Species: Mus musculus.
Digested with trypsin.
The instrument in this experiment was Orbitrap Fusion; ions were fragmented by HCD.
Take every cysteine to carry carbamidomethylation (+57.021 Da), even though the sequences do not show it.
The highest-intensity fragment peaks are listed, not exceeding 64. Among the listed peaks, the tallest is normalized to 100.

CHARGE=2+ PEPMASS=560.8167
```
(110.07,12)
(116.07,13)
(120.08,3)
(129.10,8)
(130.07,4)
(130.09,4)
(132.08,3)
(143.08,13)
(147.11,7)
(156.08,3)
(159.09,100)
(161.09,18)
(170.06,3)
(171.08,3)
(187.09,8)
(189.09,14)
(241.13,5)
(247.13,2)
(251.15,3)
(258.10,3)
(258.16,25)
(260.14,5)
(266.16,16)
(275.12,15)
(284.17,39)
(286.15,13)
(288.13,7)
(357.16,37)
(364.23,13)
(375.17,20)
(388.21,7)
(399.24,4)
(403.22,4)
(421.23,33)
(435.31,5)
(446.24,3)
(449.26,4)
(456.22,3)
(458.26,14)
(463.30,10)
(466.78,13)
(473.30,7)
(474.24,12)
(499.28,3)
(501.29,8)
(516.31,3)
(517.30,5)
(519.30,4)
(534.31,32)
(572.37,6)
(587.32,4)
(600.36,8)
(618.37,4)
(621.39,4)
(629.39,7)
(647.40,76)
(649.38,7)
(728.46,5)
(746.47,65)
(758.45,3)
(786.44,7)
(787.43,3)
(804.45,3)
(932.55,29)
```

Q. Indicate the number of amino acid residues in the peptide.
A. Number of residues: 9.

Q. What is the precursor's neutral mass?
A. 1119.619 Da, which is the difference m/z − 1.00728 multiplied by 2.

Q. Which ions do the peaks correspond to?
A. 110.07: H immonium, 129.10: y_1-H2O, 130.09: y_1-NH3, 147.11: y_1, 159.09: W immonium, 161.09: a_2, 171.08: b_2-H2O, 189.09: b_2, 247.13: int. HH-CO, 251.15: int. LH, 258.16: int. WV-CO, 260.14: int. TW-CO, 266.16: y_2-H2O, 275.12: int. HH, 284.17: y_2, 286.15: int. WV, 288.13: int. TW, 357.16: b_3-H2O, 364.23: int. ILH, 375.17: b_3, 388.21: int. LHH, 399.24: int. WVI, 403.22: y_3-H2O, 421.23: y_3, 446.24: a_4, 456.22: b_4-H2O, 458.26: y_7-NH3^2, 463.30: int. VILH, 466.78: y_7^2, 474.24: b_4, 501.29: int. ILHH, 516.31: y_4-H2O, 517.30: y_8^2, 534.31: y_4, 587.32: b_5, 647.40: y_5, 746.47: y_6, 932.55: y_7

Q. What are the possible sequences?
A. STWVILHHK - very high